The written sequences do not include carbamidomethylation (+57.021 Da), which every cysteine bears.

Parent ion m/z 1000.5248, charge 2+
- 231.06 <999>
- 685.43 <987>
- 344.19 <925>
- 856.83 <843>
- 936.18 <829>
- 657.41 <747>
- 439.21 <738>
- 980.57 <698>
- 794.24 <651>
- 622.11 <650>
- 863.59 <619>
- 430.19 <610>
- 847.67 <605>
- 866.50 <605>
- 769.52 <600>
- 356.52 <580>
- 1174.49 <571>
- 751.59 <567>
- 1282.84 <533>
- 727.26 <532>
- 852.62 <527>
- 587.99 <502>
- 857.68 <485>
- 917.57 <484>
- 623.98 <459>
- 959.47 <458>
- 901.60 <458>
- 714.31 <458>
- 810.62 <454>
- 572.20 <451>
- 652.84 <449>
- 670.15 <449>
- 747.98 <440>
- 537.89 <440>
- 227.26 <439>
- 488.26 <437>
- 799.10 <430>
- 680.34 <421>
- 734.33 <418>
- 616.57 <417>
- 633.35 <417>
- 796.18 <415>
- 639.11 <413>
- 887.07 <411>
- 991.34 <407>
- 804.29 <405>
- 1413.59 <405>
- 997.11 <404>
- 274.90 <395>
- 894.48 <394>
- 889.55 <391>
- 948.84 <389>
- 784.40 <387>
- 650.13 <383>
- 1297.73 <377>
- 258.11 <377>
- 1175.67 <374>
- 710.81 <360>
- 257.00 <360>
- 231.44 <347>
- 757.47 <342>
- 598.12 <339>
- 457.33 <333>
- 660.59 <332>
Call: TEILLQQSQSQQQNVQK
Assignment confidence: 99%
Mods: none | Molecular formula: C83H142N26O31 | Calculated mass: 1999.0334 Da | Share of listed intensity explained: 19% | Bonds covered: 6 of 16 | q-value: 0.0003 | Source protein: Chromosome segregation ATPase-like protein (Tery_1497, Q115P0) | Neutral mass: 1999.035 Da
Annotated peaks:
488.26: y4
959.47: y8
1174.49: y10 +SQ
587.99: y10^2
231.06: b2 +TE
344.19: b3 +I
457.33: b4 +L
439.21: b4-H2O
680.34: b6-H2O
991.34: precursor-H2O^2
1175.67: y10 isotope

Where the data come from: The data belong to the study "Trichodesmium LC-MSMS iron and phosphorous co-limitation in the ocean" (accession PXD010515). The sample is from Trichodesmium erythraeum IMS101. The sample: strain: IMS101. Protease for the digest: trypsin. Spectra were acquired on Orbitrap Fusion. Low-resolution MS/MS; allow 0.5 m/z on fragment masses.